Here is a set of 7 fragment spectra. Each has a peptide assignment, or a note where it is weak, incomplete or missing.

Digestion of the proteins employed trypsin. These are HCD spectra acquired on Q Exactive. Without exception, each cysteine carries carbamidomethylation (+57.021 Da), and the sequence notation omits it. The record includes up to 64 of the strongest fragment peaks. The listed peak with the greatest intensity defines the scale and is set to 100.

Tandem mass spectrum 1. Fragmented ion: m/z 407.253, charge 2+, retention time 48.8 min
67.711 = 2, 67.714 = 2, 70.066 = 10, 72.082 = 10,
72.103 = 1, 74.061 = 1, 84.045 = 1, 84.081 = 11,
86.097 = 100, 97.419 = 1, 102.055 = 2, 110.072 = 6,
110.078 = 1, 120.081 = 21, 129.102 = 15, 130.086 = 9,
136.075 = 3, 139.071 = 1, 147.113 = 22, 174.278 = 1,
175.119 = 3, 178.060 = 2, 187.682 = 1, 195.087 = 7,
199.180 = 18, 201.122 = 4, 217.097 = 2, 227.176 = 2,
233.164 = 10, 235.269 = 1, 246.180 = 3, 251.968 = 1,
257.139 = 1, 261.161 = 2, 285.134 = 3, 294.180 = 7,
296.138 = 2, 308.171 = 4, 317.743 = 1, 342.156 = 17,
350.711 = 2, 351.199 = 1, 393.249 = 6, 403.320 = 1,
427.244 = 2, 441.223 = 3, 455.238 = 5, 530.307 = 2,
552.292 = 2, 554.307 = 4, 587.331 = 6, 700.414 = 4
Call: LLGHFVK
Assignment confidence: 0.99
Calculated mass: 812.4909 Da | Matched intensity: 78% | Observed mass: 812.491 Da | Stretches of unproven order: none
Fragment matches:
67.711 = 2 <?>, 67.714 = 2 <?>, 70.066 = 10 <?>, 72.082 = 10 <imm V>,
72.103 = 1 <?>, 74.061 = 1 <?>, 84.045 = 1 <?>, 84.081 = 11 <imm K-NH3>,
86.097 = 100 <imm L/I>, 97.419 = 1 <?>, 102.055 = 2 <?>, 110.072 = 6 <imm H>,
110.078 = 1 <?>, 120.081 = 21 <imm F>, 129.102 = 15 <y1-H2O>, 130.086 = 9 <y1-NH3>,
136.075 = 3 <?>, 139.071 = 1 <?>, 147.113 = 22 <y1>, 174.278 = 1 <?>,
175.119 = 3 <?>, 178.060 = 2 <?>, 187.682 = 1 <?>, 195.087 = 7 <int GH>,
199.180 = 18 <a2>, 201.122 = 4 <?>, 217.097 = 2 <?>, 227.176 = 2 <b2>,
233.164 = 10 <?>, 235.269 = 1 <?>, 246.180 = 3 <y2>, 251.968 = 1 <?>,
257.139 = 1 <int HF-CO>, 261.161 = 2 <?>, 285.134 = 3 <int HF>, 294.180 = 7 <?>,
296.138 = 2 <?>, 308.171 = 4 <int LGH>, 317.743 = 1 <?>, 342.156 = 17 <int GHF>,
350.711 = 2 <y6^2>, 351.199 = 1 <?>, 393.249 = 6 <y3>, 403.320 = 1 <?>,
427.244 = 2 <?>, 441.223 = 3 <int GHFV>, 455.238 = 5 <int LGHF>, 530.307 = 2 <y4>,
552.292 = 2 <?>, 554.307 = 4 <?>, 587.331 = 6 <y5>, 700.414 = 4 <y6>

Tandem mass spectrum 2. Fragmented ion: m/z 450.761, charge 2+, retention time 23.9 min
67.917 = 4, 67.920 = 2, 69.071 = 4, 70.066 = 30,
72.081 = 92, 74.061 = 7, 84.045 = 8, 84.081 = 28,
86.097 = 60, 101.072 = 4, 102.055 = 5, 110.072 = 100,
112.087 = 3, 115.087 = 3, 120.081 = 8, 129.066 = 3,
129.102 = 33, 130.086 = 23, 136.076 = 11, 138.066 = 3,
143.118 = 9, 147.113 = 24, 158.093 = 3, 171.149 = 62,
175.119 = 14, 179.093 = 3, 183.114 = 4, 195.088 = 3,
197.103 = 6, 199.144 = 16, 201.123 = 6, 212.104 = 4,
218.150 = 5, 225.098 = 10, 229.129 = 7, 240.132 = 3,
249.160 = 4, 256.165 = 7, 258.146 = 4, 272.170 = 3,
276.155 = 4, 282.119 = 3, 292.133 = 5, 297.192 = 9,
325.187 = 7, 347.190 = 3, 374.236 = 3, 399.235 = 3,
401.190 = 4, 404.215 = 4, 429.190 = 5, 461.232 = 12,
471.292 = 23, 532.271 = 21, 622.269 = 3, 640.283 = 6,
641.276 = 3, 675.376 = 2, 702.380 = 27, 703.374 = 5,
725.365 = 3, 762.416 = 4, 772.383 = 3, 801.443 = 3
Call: no peptide assigned
Observed mass: 899.507 Da

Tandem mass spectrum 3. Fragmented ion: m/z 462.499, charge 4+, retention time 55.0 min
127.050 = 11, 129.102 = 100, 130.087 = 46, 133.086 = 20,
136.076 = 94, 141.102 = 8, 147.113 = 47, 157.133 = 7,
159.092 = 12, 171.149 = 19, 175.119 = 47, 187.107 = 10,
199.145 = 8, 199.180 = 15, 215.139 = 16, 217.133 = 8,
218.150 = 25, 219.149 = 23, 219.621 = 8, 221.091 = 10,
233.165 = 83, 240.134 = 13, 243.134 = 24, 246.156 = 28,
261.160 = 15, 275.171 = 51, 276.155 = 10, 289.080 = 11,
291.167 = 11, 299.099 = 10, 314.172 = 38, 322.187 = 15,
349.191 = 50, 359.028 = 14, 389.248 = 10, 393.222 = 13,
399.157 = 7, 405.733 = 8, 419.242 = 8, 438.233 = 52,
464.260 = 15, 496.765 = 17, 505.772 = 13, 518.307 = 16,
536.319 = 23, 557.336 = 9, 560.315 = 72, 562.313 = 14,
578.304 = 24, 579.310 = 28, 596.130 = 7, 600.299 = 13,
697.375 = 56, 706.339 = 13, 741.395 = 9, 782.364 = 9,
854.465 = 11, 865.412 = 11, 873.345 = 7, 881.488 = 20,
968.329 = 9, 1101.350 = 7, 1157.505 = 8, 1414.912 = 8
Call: KQIDDYTKFVGIYGAK with an M+1 precursor
Assignment confidence: 0.90
Calculated mass: 1844.9672 Da | Matched intensity: 32% | Observed mass: 1845.967 Da (M+1 peak) | Stretches of unproven order: K1-D5, Y6-K8, F9-I12
Fragment matches:
127.050 = 11 <?>, 129.102 = 100 <y1-H2O>, 130.087 = 46 <y1-NH3>, 133.086 = 20 <?>,
136.076 = 94 <imm Y>, 141.102 = 8 <?>, 147.113 = 47 <y1>, 157.133 = 7 <?>,
159.092 = 12 <?>, 171.149 = 19 <?>, 175.119 = 47 <?>, 187.107 = 10 <?>,
199.145 = 8 <?>, 199.180 = 15 <?>, 215.139 = 16 <?>, 217.133 = 8 <?>,
218.150 = 25 <y2>, 219.149 = 23 <?>, 219.621 = 8 <y4^2>, 221.091 = 10 <?>,
233.165 = 83 <?>, 240.134 = 13 <b2-NH3>, 243.134 = 24 <?>, 246.156 = 28 <?>,
261.160 = 15 <?>, 275.171 = 51 <y3>, 276.155 = 10 <?>, 289.080 = 11 <?>,
291.167 = 11 <?>, 299.099 = 10 <?>, 314.172 = 38 <?>, 322.187 = 15 <?>,
349.191 = 50 <?>, 359.028 = 14 <?>, 389.248 = 10 <?>, 393.222 = 13 <?>,
399.157 = 7 <?>, 405.733 = 8 <?>, 419.242 = 8 <?>, 438.233 = 52 <y4>,
464.260 = 15 <?>, 496.765 = 17 <?>, 505.772 = 13 <?>, 518.307 = 16 <?>,
536.319 = 23 <?>, 557.336 = 9 <?>, 560.315 = 72 <?>, 562.313 = 14 <?>,
578.304 = 24 <?>, 579.310 = 28 <?>, 596.130 = 7 <?>, 600.299 = 13 <b5>,
697.375 = 56 <?>, 706.339 = 13 <?>, 741.395 = 9 <?>, 782.364 = 9 <?>,
854.465 = 11 <y8>, 865.412 = 11 <?>, 873.345 = 7 <?>, 881.488 = 20 <?>,
968.329 = 9 <?>, 1101.350 = 7 <?>, 1157.505 = 8 <?>, 1414.912 = 8 <?>

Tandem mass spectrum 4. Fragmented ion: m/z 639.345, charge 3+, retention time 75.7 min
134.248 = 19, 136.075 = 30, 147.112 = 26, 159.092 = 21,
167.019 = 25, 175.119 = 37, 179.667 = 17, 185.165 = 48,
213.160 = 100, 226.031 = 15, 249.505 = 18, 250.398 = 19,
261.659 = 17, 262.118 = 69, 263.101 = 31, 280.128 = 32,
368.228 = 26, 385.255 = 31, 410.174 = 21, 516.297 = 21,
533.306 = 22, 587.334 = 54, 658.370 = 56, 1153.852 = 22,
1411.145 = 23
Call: LTTLSAALASN[Deamidated]DVAAMPIR
Assignment confidence: 0.70
Alternative assignments: LTTLSAALASNDVAAMPIR with an M+1 precursor, probability 0.10; none of these, probability 0.20
Observed mass: 1915.013 Da
Fragment matches under the best match:
134.248 = 19 <?>, 136.075 = 30 <?>, 147.112 = 26 <?>, 159.092 = 21 <?>,
167.019 = 25 <?>, 175.119 = 37 <y1>, 179.667 = 17 <?>, 185.165 = 48 <?>,
213.160 = 100 <?>, 226.031 = 15 <?>, 249.505 = 18 <?>, 250.398 = 19 <?>,
261.659 = 17 <?>, 262.118 = 69 <?>, 263.101 = 31 <?>, 280.128 = 32 <?>,
368.228 = 26 <y3-NH3>, 385.255 = 31 <y3>, 410.174 = 21 <?>, 516.297 = 21 <b5>,
533.306 = 22 <?>, 587.334 = 54 <b6>, 658.370 = 56 <b7>, 1153.852 = 22 <?>,
1411.145 = 23 <?>

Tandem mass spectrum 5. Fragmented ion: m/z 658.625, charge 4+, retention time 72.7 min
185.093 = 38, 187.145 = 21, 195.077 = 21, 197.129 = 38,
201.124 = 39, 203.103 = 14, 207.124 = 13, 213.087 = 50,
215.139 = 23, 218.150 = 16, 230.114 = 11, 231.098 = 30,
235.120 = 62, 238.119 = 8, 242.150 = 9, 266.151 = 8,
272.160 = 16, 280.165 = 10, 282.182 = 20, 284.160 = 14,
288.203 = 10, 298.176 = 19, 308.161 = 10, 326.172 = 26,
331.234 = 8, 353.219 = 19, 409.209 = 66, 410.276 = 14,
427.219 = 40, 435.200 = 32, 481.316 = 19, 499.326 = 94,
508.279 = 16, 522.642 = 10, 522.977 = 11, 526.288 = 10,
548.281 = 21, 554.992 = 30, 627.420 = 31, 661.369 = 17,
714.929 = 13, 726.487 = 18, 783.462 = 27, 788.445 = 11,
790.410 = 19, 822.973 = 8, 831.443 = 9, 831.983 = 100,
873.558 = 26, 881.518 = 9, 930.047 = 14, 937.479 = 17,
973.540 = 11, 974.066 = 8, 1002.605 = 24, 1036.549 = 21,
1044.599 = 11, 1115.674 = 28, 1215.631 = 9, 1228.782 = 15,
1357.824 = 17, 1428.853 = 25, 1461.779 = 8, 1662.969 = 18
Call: ETITVAASPVPHAEILEFVKPALAK
Assignment confidence: 0.99
Calculated mass: 2630.4683 Da | Matched intensity: 79% | Observed mass: 2630.471 Da | Stretches of unproven order: E1-T2, I3-V5, A6-S8, P21-A22, A24-K25
Fragment matches:
185.093 = 38 <int SP>, 187.145 = 21 <int TI-CO>, 195.077 = 21 <?>, 197.129 = 38 <int PV>,
201.124 = 39 <y2-NH3>, 203.103 = 14 <a2>, 207.124 = 13 <int PH-CO>, 213.087 = 50 <b2-H2O>,
215.139 = 23 <int TI>, 218.150 = 16 <y2>, 230.114 = 11 <int AAS>, 231.098 = 30 <b2>,
235.120 = 62 <int PH>, 238.119 = 8 <?>, 242.150 = 9 <int VAA>, 266.151 = 8 <int SPV-H2O>,
272.160 = 16 <int TVA>, 280.165 = 10 <?>, 282.182 = 20 <int PAL>, 284.160 = 14 <int SPV>,
288.203 = 10 <?>, 298.176 = 19 <?>, 308.161 = 10 <?>, 326.172 = 26 <b3-H2O>,
331.234 = 8 <y3>, 353.219 = 19 <int PALA>, 409.209 = 66 <?>, 410.276 = 14 <int KPAL>,
427.219 = 40 <b4-H2O>, 435.200 = 32 <int PHAE>, 481.316 = 19 <?>, 499.326 = 94 <y5>,
508.279 = 16 <?>, 522.642 = 10 <y14^3>, 522.977 = 11 <y14^3 13C>, 526.288 = 10 <b5-H2O>,
548.281 = 21 <int PHAEI>, 554.992 = 30 <y15^3>, 627.420 = 31 <y6>, 661.369 = 17 <int PHAEIL>,
714.929 = 13 <y13^2>, 726.487 = 18 <y7>, 783.462 = 27 <y14^2>, 788.445 = 11 <?>,
790.410 = 19 <?>, 822.973 = 8 <y15-H2O^2>, 831.443 = 9 <?>, 831.983 = 100 <y15^2>,
873.558 = 26 <y8>, 881.518 = 9 <y16^2>, 930.047 = 14 <y17^2>, 937.479 = 17 <?>,
973.540 = 11 <?>, 974.066 = 8 <?>, 1002.605 = 24 <y9>, 1036.549 = 21 <?>,
1044.599 = 11 <y20^2>, 1115.674 = 28 <y10>, 1215.631 = 9 <?>, 1228.782 = 15 <y11>,
1357.824 = 17 <y12>, 1428.853 = 25 <y13>, 1461.779 = 8 <?>, 1662.969 = 18 <y15>

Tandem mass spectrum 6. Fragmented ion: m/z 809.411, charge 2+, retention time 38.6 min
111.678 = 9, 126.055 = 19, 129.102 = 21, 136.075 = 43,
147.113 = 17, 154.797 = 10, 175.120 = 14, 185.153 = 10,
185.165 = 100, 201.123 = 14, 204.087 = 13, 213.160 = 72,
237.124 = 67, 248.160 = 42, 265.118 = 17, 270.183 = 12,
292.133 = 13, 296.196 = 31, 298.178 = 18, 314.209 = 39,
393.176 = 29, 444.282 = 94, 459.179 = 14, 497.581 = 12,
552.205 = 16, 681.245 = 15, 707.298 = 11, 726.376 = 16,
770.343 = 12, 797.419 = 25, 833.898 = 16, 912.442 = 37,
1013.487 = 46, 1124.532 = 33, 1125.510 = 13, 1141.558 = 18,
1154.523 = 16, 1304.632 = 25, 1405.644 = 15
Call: LVTYQTDAN[Ammonia-loss]GQPVTK
Assignment confidence: 0.65
Alternative assignments: LVTYQTDANGQ[Ammonia-loss]PVTK, probability 0.10; none of these, probability 0.25
Observed mass: 1616.807 Da
Fragment matches under the best match:
111.678 = 9 <?>, 126.055 = 19 <?>, 129.102 = 21 <y1-H2O>, 136.075 = 43 <imm Y>,
147.113 = 17 <y1>, 154.797 = 10 <?>, 175.120 = 14 <?>, 185.153 = 10 <?>,
185.165 = 100 <a2>, 201.123 = 14 <int VT>, 204.087 = 13 <?>, 213.160 = 72 <b2>,
237.124 = 67 <int TY-CO>, 248.160 = 42 <y2>, 265.118 = 17 <int TY>, 270.183 = 12 <?>,
292.133 = 13 <?>, 296.196 = 31 <b3-H2O>, 298.178 = 18 <int PVT>, 314.209 = 39 <b3>,
393.176 = 29 <int TYQ>, 444.282 = 94 <y4>, 459.179 = 14 <?>, 497.581 = 12 <?>,
552.205 = 16 <?>, 681.245 = 15 <?>, 707.298 = 11 <?>, 726.376 = 16 <y7>,
770.343 = 12 <?>, 797.419 = 25 <y8>, 833.898 = 16 <?>, 912.442 = 37 <y9>,
1013.487 = 46 <y10>, 1124.532 = 33 <y11-NH3>, 1125.510 = 13 <?>, 1141.558 = 18 <y11>,
1154.523 = 16 <?>, 1304.632 = 25 <y12>, 1405.644 = 15 <y13>

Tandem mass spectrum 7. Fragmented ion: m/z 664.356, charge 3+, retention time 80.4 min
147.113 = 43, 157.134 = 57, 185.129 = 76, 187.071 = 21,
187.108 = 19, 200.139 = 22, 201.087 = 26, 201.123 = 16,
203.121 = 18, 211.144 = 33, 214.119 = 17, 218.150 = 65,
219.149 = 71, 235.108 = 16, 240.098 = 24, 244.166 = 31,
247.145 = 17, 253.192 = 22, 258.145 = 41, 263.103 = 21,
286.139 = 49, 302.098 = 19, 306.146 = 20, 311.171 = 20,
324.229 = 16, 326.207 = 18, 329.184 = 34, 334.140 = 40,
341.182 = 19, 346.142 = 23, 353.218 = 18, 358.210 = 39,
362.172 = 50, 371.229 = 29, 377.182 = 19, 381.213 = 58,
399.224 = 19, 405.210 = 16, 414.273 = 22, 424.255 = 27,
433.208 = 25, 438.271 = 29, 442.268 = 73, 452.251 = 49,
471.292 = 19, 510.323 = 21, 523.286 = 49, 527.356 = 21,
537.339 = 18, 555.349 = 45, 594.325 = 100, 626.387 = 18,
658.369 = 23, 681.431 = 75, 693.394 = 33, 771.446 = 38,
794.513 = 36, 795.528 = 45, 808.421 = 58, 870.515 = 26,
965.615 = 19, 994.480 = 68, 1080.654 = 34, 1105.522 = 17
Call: LALSGILAEQGEDVAAAYAK with an M+1 precursor
Assignment confidence: 0.99
Calculated mass: 1989.0419 Da | Matched intensity: 53% | Observed mass: 1990.046 Da (M+1 peak) | Stretches of unproven order: L1-A2, L3-G5, L7-Q10, G11-E12
Fragment matches:
147.113 = 43 <y1>, 157.134 = 57 <a2>, 185.129 = 76 <b2>, 187.071 = 21 <?>,
187.108 = 19 <?>, 200.139 = 22 <y2-H2O>, 201.087 = 26 <?>, 201.123 = 16 <y2-NH3>,
203.121 = 18 <?>, 211.144 = 33 <?>, 214.119 = 17 <int AAA>, 218.150 = 65 <y2>,
219.149 = 71 <?>, 235.108 = 16 <?>, 240.098 = 24 <?>, 244.166 = 31 <?>,
247.145 = 17 <?>, 253.192 = 22 <?>, 258.145 = 41 <int LSG>, 263.103 = 21 <?>,
286.139 = 49 <int DVA>, 302.098 = 19 <int GED>, 306.146 = 20 <int AAY>, 311.171 = 20 <?>,
324.229 = 16 <?>, 326.207 = 18 <?>, 329.184 = 34 <int ALSG>, 334.140 = 40 <?>,
341.182 = 19 <?>, 346.142 = 23 <?>, 353.218 = 18 <?>, 358.210 = 39 <?>,
362.172 = 50 <?>, 371.229 = 29 <int LSGI>, 377.182 = 19 <int AAAY>, 381.213 = 58 <y3>,
399.224 = 19 <?>, 405.210 = 16 <?>, 414.273 = 22 <a5>, 424.255 = 27 <b5-H2O>,
433.208 = 25 <?>, 438.271 = 29 <?>, 442.268 = 73 <b5>, 452.251 = 49 <y4>,
471.292 = 19 <?>, 510.323 = 21 <?>, 523.286 = 49 <y5>, 527.356 = 21 <a6>,
537.339 = 18 <b6-H2O>, 555.349 = 45 <b6>, 594.325 = 100 <y6>, 626.387 = 18 <?>,
658.369 = 23 <?>, 681.431 = 75 <?>, 693.394 = 33 <y7>, 771.446 = 38 <?>,
794.513 = 36 <?>, 795.528 = 45 <?>, 808.421 = 58 <y8>, 870.515 = 26 <?>,
965.615 = 19 <?>, 994.480 = 68 <y10>, 1080.654 = 34 <?>, 1105.522 = 17 <y11-NH3>